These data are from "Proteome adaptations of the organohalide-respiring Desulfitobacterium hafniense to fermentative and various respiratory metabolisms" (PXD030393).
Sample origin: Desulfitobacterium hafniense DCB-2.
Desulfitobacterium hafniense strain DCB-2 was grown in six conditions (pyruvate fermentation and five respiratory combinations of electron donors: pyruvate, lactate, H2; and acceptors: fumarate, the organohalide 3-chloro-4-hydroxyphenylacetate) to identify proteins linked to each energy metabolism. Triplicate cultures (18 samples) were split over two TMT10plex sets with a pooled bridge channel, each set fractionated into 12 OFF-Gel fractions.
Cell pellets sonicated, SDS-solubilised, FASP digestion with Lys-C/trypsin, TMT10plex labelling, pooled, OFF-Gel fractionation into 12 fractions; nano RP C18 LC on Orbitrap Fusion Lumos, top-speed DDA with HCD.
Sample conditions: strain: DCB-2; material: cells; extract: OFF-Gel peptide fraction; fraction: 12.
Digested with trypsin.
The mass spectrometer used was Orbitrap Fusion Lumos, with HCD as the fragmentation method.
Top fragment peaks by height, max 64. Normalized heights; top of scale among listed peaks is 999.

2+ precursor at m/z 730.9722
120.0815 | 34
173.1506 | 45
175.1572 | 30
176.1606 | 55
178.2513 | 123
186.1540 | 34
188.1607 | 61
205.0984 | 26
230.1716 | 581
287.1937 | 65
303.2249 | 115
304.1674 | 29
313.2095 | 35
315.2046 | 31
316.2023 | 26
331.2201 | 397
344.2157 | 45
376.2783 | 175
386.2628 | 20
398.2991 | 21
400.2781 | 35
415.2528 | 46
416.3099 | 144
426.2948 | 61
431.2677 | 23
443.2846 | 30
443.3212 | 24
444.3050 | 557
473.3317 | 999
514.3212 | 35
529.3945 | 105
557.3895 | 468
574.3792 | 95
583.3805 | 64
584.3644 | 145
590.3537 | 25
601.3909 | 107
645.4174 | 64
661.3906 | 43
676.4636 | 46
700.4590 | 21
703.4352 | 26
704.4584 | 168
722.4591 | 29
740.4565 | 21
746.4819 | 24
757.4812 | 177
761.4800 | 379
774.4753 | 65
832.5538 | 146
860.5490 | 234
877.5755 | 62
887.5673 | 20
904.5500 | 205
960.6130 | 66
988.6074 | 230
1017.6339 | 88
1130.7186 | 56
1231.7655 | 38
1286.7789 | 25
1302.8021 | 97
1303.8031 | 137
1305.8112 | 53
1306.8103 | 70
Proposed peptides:
#1 [+229.1629]-TLIFGVQPK[+229.1629] (99%)
Mods: a TMT 6/10/11-plex tag on the N-terminus and a TMT 6/10/11-plex tag on K9
Calculated monoisotopic mass: 1459.9168 Da
Error: +8.9 ppm
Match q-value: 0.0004
Source protein: Hydrogenase maturation protease (Dhaf_2740, B8FWF4)
Observed mass: 1459.930 Da
Residues whose order the peaks leave open: none
Peak annotations: 120.0815 = imm(F), 205.0984 = FG internal, 230.1716 = cleaved tag, 303.2249 = a1, 304.1674 = FGV internal, 331.2201 = b1, 376.2783 = y1, 416.3099 = a2, 426.2948 = b2-H2O, 431.2677 = LIFG internal, 444.3050 = b2, 473.3317 = y2, 529.3945 = a3, 557.3895 = b3, 583.3805 = y3-H2O, 584.3644 = y3-NH3, 601.3909 = y3, 676.4636 = a4, 700.4590 = y4, 704.4584 = b4, 722.4591 = precursor-NH3 2+, 740.4565 = y5-NH3, 757.4812 = y5, 761.4800 = b5, 832.5538 = a6, 860.5490 = b6, 904.5500 = y6, 960.6130 = a7, 988.6074 = b7, 1017.6339 = y7, 1130.7186 = y8